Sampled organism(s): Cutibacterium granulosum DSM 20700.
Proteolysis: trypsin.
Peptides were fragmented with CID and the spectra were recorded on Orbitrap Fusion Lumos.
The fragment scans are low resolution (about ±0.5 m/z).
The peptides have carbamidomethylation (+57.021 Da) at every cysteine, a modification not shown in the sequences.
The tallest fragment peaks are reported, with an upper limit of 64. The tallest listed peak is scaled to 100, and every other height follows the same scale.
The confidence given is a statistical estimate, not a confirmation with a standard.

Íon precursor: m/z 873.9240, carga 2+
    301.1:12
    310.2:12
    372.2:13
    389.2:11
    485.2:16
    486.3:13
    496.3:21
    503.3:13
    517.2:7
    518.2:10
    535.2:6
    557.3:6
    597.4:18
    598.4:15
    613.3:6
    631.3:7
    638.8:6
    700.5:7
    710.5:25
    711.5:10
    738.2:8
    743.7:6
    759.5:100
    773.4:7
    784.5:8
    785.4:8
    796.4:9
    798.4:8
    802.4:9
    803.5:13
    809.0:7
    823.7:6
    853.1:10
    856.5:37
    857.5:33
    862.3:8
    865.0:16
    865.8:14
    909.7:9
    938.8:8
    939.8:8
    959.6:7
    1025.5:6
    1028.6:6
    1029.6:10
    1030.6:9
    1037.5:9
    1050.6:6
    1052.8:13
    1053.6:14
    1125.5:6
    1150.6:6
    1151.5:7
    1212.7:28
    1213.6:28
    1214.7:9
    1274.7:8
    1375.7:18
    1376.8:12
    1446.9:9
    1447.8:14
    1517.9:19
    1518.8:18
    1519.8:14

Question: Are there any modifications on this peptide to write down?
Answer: No modification to report.

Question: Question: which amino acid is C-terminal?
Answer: The residue is lysine (K).

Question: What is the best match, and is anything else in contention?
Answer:
1. TQAAYCDNIITSVYK	confident

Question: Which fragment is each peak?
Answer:
y(2) +YK 310.2
y(4) +SV 496.3
y(5) +T 597.4
y(6) +I 710.5
y(10) 1212.7
y(11) +Y 1375.7
y(13) +AA 1517.9
y(13) 2+ 759.5
b(3) +TQA 301.1
b(4) +A 372.2
b(5) +Y 535.2
b(9) 1037.5
b(10) +I 1150.6
b(5)-H2O 517.2
b(5)-NH3 518.2
p-H2O 2+ 865.0
y(6) iso1 711.5
y(11) iso1 1376.8
y(13) iso1 1518.8